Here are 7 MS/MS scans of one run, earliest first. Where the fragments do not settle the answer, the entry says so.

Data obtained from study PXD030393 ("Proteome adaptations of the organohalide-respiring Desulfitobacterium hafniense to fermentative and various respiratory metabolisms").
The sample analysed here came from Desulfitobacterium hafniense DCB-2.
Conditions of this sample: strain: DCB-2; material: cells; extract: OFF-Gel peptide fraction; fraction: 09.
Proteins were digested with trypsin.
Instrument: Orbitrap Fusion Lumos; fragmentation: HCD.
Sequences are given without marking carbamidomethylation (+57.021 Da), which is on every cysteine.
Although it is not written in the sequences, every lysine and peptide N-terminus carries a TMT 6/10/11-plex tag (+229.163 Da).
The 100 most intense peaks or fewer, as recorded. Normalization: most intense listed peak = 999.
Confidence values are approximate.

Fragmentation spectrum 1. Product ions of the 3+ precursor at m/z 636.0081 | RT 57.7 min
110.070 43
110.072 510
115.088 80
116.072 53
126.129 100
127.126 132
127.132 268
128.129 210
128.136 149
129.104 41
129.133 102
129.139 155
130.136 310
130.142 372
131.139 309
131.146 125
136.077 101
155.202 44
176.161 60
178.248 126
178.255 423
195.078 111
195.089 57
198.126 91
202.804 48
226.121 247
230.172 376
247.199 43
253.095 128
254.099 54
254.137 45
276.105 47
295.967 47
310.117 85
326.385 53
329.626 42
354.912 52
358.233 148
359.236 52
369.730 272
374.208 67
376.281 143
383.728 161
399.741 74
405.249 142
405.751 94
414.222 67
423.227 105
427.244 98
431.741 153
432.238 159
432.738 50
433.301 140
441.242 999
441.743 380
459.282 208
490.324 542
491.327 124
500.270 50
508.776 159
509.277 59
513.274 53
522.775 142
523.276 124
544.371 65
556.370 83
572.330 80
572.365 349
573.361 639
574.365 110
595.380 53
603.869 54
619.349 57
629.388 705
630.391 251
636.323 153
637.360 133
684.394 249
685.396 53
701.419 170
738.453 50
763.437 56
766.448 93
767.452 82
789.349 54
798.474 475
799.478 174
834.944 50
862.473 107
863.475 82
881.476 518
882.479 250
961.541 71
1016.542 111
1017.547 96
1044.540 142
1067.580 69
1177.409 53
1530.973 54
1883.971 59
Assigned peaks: y1 = 376.28; y2 = 433.30; y3 = 490.32; y6 = 862.47; y6^2+ = 431.74; y7^2+ = 513.27; b1 = 358.23; b2 = 459.28; b3 = 572.37; b4 = 629.39; b5 = 766.45; b5^2+ = 383.73; b6 = 881.48; b6^2+ = 441.24; b7 = 1044.54; b7^2+ = 522.78; y4-CH4SO = 573.36; y4-H2O = 619.35; y5-CH4SO = 701.42; y6-CH4SO = 798.47; y6-CH4SO^2+ = 399.74; y6-NH3^2+ = 423.23; y7-CH4SO = 961.54; b6-H2O^2+ = 432.24; a3 = 544.37; a5 = 738.45; a7 = 1016.54; int(GH) = 195.09; int(PQ-CO) = 198.13; int(PQ) = 226.12; int(HD) = 253.10; int(QM[+15.9949]) = 276.11; int(GHD) = 310.12; H immonium = 110.07; Y immonium = 136.08; whole tag = 230.17; reporter = 126.13; reporter = 127.13; reporter = 127.13; reporter = 128.13; reporter = 128.14; reporter = 129.13; reporter = 129.14; reporter = 130.14; reporter = 130.14; reporter = 131.14; reporter = 131.15; int(HD) isotope = 254.10; b1 isotope = 359.24; b6-H2O^2+ isotope = 432.74; b6^2+ isotope = 441.74; y3 isotope = 491.33; b7^2+ isotope = 523.28; y4-CH4SO isotope = 574.37; b4 isotope = 630.39; b5 isotope = 767.45; y6-CH4SO isotope = 799.48; y6 isotope = 863.48; b6 isotope = 882.48; a7 isotope = 1017.55
Leading candidate: QTLGHDYPQM[+15.9949]GGK 95%
Monoisotopic mass: 1904.9820 Da; Backbone bonds with an ion: 10 of 12; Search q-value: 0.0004; Species: Desulfitobacterium hafniense

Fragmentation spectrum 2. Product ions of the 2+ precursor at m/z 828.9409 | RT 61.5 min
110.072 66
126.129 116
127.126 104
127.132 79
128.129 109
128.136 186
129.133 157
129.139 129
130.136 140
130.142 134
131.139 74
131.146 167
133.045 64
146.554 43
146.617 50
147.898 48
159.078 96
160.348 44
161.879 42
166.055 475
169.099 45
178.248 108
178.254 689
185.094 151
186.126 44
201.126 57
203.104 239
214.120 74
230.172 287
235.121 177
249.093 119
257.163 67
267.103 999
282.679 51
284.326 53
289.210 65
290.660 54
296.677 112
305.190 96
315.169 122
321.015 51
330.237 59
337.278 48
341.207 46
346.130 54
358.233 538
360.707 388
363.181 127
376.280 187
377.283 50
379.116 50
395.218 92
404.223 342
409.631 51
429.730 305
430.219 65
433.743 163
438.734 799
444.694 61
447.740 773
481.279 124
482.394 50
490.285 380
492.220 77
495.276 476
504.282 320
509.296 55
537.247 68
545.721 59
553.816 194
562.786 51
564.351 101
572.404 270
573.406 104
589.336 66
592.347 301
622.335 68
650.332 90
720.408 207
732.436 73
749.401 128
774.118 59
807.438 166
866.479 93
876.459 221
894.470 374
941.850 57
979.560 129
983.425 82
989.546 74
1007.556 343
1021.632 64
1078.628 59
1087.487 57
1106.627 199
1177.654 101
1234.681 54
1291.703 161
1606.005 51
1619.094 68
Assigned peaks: y1 = 166.06; y2 = 267.10; y13^2+ = 650.33; b1 = 358.23; b3 = 592.35; b4 = 720.41; b5 = 807.44; b6 = 894.47; b7 = 1007.56; b7^2+ = 504.28; b8 = 1106.63; b8^2+ = 553.82; b9 = 1177.65; b9^2+ = 589.34; b10 = 1234.68; b11 = 1291.70; y2-CH4SO = 203.10; y2-H2O = 249.09; b6-H2O = 876.46; b7-H2O = 989.55; b7-H2O^2+ = 495.28; a1 = 330.24; a3 = 564.35; a6 = 866.48; a7 = 979.56; a8 = 1078.63; int(GGV) = 214.12; int(GGVT) = 315.17; int(PHQ) = 363.18; int(PHQSS) = 537.25; H immonium = 110.07; whole tag = 230.17; reporter = 126.13; reporter = 127.13; reporter = 127.13; reporter = 128.13; reporter = 128.14; reporter = 129.13; reporter = 129.14; reporter = 130.14; reporter = 130.14; reporter = 131.14; reporter = 131.15
Leading candidate: QPHQSSIVAGGVTM[+15.9949] 99%
Monoisotopic mass: 1655.8504 Da; Backbone bonds with an ion: 12 of 13; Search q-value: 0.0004; Species: Desulfitobacterium hafniense

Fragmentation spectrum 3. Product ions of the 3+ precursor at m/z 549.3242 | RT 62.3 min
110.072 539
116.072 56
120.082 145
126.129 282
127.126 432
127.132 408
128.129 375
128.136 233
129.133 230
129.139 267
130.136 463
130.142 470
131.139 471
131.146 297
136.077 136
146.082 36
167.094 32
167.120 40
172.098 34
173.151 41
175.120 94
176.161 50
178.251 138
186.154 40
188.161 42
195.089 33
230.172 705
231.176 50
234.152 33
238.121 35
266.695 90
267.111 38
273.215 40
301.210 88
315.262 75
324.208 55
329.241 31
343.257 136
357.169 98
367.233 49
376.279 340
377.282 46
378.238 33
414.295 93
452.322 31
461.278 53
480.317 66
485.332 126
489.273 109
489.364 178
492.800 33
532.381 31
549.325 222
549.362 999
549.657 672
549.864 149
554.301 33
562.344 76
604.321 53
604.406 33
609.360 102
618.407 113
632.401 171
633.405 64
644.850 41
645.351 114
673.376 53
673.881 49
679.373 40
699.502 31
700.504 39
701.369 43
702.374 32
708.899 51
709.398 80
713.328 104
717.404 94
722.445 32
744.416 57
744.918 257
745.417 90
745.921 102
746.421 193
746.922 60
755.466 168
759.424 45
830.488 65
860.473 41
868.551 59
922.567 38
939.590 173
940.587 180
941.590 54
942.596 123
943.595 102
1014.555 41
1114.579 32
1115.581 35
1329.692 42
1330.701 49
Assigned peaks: y1 = 376.28; y2 = 532.38; y2^2+ = 266.70; y3^2+ = 324.21; y6 = 1014.56; y9^2+ = 673.38; b1 = 301.21; b2 = 414.30; b3 = 485.33; b4 = 632.40; b8 = 1114.58; y4-NH3 = 759.42; y5-NH3 = 860.47; a1 = 273.22; a4 = 604.41; parent^3+ = 549.33; H immonium = 110.07; F immonium = 120.08; whole tag = 230.17; reporter = 126.13; reporter = 127.13; reporter = 127.13; reporter = 128.13; reporter = 128.14; reporter = 129.13; reporter = 129.14; reporter = 130.14; reporter = 130.14; reporter = 131.14; reporter = 131.15; whole tag isotope = 231.18; y1 isotope = 377.28; b4 isotope = 633.41; y9^2+ isotope = 673.88; b8 isotope = 1115.58
Leading candidate: ALAFHTEDRK 99%
Monoisotopic mass: 1644.9353 Da; Backbone bonds with an ion: 7 of 9; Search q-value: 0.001; Species: Desulfitobacterium hafniense

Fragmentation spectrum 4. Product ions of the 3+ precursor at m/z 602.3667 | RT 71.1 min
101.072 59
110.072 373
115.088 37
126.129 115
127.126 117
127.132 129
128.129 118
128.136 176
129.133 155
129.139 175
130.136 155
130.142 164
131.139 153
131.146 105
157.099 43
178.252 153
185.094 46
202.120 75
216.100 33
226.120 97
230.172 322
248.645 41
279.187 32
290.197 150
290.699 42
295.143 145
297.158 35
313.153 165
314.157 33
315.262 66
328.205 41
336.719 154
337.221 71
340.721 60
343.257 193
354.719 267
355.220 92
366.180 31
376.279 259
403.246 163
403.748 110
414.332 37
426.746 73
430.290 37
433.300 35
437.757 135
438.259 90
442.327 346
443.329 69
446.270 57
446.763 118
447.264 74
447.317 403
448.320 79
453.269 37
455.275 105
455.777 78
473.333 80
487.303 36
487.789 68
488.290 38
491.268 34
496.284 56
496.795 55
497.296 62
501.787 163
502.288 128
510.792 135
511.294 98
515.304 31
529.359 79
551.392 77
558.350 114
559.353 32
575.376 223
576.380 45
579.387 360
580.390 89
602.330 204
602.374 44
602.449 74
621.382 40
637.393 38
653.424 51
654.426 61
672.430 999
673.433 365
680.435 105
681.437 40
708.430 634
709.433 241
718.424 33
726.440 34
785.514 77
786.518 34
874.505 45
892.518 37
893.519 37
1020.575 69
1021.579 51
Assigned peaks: y1 = 376.28; y2 = 447.32; y3 = 575.38; y4 = 672.43; y4^2+ = 336.72; y5 = 785.51; b1 = 343.26; b2 = 442.33; b3 = 579.39; b3^2+ = 290.20; b4 = 708.43; b4^2+ = 354.72; b5^2+ = 403.25; b6 = 892.52; b6^2+ = 446.76; b7 = 1020.58; b7^2+ = 510.79; y2-NH3 = 430.29; y3-NH3 = 558.35; y4-NH3^2+ = 328.21; b6-H2O = 874.51; b6-H2O^2+ = 437.76; b7-H2O^2+ = 501.79; a1 = 315.26; a2 = 414.33; a3 = 551.39; a4 = 680.44; int(PS-CO) = 157.10; int(PS) = 185.09; int(SQ) = 216.10; int(PQ) = 226.12; int(PSQ-H2O) = 295.14; int(PQA) = 297.16; int(PSQ) = 313.15; int(VHE) = 366.18; Q immonium = 101.07; H immonium = 110.07; whole tag = 230.17; reporter = 126.13; reporter = 127.13; reporter = 127.13; reporter = 128.13; reporter = 128.14; reporter = 129.13; reporter = 129.14; reporter = 130.14; reporter = 130.14; reporter = 131.14; reporter = 131.15; b3^2+ isotope = 290.70; int(PSQ) isotope = 314.16; y4^2+ isotope = 337.22; b4^2+ isotope = 355.22; b5^2+ isotope = 403.75; b6-H2O^2+ isotope = 438.26; b2 isotope = 443.33; b6^2+ isotope = 447.26; y2 isotope = 448.32; b7-H2O^2+ isotope = 502.29; b7^2+ isotope = 511.29; y3-NH3 isotope = 559.35; y3 isotope = 576.38; b3 isotope = 580.39; y4 isotope = 673.43; a4 isotope = 681.44; b4 isotope = 709.43; y5 isotope = 786.52; b6 isotope = 893.52; b7 isotope = 1021.58
Leading candidate: IVHEPSQLPQAK 99%
Monoisotopic mass: 1804.0613 Da; Backbone bonds with an ion: 11 of 11; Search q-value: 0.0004; Species: Desulfitobacterium hafniense

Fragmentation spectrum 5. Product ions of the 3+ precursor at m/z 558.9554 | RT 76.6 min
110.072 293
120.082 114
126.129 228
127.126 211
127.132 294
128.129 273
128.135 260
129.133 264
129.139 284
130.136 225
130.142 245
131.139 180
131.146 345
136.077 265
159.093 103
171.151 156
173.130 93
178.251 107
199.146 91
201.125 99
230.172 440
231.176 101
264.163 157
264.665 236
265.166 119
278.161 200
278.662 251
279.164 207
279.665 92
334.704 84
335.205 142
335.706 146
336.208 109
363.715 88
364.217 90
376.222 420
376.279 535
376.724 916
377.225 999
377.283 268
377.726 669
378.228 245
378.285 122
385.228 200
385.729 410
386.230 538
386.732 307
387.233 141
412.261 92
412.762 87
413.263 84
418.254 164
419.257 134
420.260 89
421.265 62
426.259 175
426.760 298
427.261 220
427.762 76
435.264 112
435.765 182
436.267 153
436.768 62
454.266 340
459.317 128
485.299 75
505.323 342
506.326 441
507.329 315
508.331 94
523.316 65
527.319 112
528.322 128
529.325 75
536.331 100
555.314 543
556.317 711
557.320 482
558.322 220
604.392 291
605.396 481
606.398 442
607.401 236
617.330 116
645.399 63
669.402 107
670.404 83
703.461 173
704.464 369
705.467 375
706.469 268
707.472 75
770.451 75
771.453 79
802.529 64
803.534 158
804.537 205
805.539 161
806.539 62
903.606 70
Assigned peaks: y1 = 376.28; y2 = 523.32; b2 = 454.27; b3 = 617.33; y2-CH4SO = 459.32; y3-CH4SO = 645.40; H immonium = 110.07; F immonium = 120.08; Y immonium = 136.08; W immonium = 159.09; whole tag = 230.17; reporter = 126.13; reporter = 127.13; reporter = 127.13; reporter = 128.13; reporter = 128.14; reporter = 129.13; reporter = 129.14; reporter = 130.14; reporter = 130.14; reporter = 131.14; reporter = 131.15; whole tag isotope = 231.18; y1 isotope = 377.28; y1 2nd isotope = 378.29
Leading candidate: SHYFSDWM[+15.9949]K 35%

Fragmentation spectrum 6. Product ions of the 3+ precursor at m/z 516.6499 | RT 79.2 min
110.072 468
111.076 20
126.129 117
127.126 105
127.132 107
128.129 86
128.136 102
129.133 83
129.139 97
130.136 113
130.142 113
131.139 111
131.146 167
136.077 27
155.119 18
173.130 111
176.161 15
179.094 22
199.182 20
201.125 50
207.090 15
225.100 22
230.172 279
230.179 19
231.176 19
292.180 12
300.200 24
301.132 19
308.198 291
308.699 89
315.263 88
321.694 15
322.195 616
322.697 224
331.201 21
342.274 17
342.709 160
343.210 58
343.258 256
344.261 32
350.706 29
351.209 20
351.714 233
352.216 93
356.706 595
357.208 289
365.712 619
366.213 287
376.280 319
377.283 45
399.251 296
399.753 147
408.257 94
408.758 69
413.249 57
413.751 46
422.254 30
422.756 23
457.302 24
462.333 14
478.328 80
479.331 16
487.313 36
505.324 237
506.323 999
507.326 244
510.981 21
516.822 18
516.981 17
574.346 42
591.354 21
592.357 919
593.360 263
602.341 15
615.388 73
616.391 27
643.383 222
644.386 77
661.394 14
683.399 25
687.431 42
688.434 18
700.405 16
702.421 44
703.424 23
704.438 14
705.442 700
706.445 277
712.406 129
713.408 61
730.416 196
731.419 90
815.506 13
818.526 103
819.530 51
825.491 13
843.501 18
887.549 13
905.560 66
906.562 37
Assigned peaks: y1 = 376.28; y2 = 505.32; y3 = 592.36; y4 = 705.44; y5 = 818.53; y6 = 905.56; b1 = 343.26; b2 = 506.32; b3 = 643.38; b3^2+ = 322.20; b4 = 730.42; b4^2+ = 365.71; b5 = 843.50; b5^2+ = 422.25; y2-H2O = 487.31; y3-H2O = 574.35; y4-H2O = 687.43; y6-H2O = 887.55; b4-H2O = 712.41; b4-H2O^2+ = 356.71; b5-H2O = 825.49; b5-H2O^2+ = 413.25; a1 = 315.26; a2 = 478.33; a3 = 615.39; a4 = 702.42; a5 = 815.51; int(SI-CO) = 173.13; int(SI) = 201.13; int(HS-H2O) = 207.09; int(HS) = 225.10; int(YH) = 301.13; H immonium = 110.07; Y immonium = 136.08; whole tag = 230.17; reporter = 126.13; reporter = 127.13; reporter = 127.13; reporter = 128.13; reporter = 128.14; reporter = 129.13; reporter = 129.14; reporter = 130.14; reporter = 130.14; reporter = 131.14; reporter = 131.15; H immonium isotope = 111.08; whole tag isotope = 231.18; b3^2+ isotope = 322.70; b1 isotope = 344.26; b4-H2O^2+ isotope = 357.21; b4^2+ isotope = 366.21; y1 isotope = 377.28; b5-H2O^2+ isotope = 413.75; b5^2+ isotope = 422.76; a2 isotope = 479.33; b2 isotope = 507.33; y3 isotope = 593.36; a3 isotope = 616.39; b3 isotope = 644.39; y4-H2O isotope = 688.43; a4 isotope = 703.42; y4 isotope = 706.45; b4-H2O isotope = 713.41; b4 isotope = 731.42; y5 isotope = 819.53; y6 isotope = 906.56
Leading candidate: IYHSILSEK 99%
Monoisotopic mass: 1546.9125 Da; Backbone bonds with an ion: 8 of 8; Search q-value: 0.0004; Species: Desulfitobacterium hafniense

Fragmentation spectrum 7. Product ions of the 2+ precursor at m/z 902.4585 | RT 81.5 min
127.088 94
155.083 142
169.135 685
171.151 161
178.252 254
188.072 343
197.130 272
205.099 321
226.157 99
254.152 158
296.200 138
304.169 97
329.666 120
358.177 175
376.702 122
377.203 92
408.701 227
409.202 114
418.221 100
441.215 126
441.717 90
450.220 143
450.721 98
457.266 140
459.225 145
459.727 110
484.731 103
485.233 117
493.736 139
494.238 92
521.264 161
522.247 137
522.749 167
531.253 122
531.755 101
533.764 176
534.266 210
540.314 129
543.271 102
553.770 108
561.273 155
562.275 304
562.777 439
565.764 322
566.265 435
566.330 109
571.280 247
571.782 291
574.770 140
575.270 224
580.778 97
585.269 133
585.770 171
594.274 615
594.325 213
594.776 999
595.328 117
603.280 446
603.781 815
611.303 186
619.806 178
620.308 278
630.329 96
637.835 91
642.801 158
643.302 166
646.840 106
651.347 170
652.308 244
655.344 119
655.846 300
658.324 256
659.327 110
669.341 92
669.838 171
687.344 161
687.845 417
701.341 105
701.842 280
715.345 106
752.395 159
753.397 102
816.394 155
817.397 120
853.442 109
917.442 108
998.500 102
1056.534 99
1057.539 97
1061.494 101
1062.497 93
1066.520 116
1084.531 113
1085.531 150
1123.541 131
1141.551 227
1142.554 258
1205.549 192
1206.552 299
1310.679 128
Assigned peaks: y1 = 205.10; y2 = 304.17; b3 = 521.26; b4 = 658.32; b5 = 715.35; b6 = 816.39; b7 = 917.44; b9 = 1061.49; b9^2+ = 531.25; b10^2+ = 574.77; b11 = 1205.55; b11^2+ = 603.28; b13^2+ = 701.34; b3-CH4SO = 457.27; b4-CH4SO = 594.33; b5-CH4SO = 651.35; b6-CH4SO = 752.40; b7-CH4SO = 853.44; b8-H2O^2+ = 493.74; b9-H2O^2+ = 522.25; b10-CH4SO = 1084.53; b10-H2O^2+ = 565.76; b11-CH4SO = 1141.55; b11-H2O^2+ = 594.27; b12-H2O^2+ = 642.80; a4 = 630.33; int(GPV) = 254.15; int(PVV) = 296.20; b8-H2O^2+ isotope = 494.24; b9-H2O^2+ isotope = 522.75; b9^2+ isotope = 531.76; b10-H2O^2+ isotope = 566.27; b4-CH4SO isotope = 595.33; b12-H2O^2+ isotope = 643.30; b4 isotope = 659.33; b6-CH4SO isotope = 753.40; b6 isotope = 817.40; b9 isotope = 1062.50; b10-CH4SO isotope = 1085.53; b11-CH4SO isotope = 1142.55
Leading candidate: GSM[+15.9949]HGTTSGSGPVVVW 98%
Monoisotopic mass: 1802.8824 Da; Backbone bonds with an ion: 11 of 15; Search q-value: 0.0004; Species: Desulfitobacterium hafniense